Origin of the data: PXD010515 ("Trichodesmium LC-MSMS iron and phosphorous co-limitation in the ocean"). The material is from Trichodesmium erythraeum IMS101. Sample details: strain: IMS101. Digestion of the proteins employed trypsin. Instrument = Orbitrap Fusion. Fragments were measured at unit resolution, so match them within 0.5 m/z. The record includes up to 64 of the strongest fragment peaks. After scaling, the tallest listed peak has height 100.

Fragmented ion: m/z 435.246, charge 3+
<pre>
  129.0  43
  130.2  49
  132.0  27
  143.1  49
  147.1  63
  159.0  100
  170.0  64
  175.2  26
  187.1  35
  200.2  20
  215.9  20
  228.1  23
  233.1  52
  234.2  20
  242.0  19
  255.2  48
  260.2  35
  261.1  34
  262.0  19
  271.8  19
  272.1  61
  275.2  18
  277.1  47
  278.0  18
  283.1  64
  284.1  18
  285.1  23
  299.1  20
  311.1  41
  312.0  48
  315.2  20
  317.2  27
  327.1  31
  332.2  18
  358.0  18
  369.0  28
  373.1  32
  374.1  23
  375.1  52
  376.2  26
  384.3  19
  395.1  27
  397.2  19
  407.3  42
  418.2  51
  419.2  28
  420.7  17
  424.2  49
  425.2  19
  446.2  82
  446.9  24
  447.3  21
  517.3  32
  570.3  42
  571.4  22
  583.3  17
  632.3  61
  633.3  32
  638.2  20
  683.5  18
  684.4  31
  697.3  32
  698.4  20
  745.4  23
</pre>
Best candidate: FLNALIDAEGIK [firm, 99%]
Mods: none
Backbone bonds with an ion: 7 of 11
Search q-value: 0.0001
Protein match: Transcriptional regulator AbrB (Tery_1859, Q114F9)
Measured neutral mass: 1302.716 Da
Order not fixed by the main ion series: F1-N3, A4-L5, A8-E9
Assigned peaks: 446.2 = y4 or b4, 147.1 = y1, 632.3 = y6, 375.1 = b3, 233.1 = a2, 260.2 = y2, 517.3 = y5, 633.3 = y6 isotope, 373.1 = y7 2+, 317.2 = y3, 745.4 = y7, 420.7 = b8-H2O 2+ or y8-H2O 2+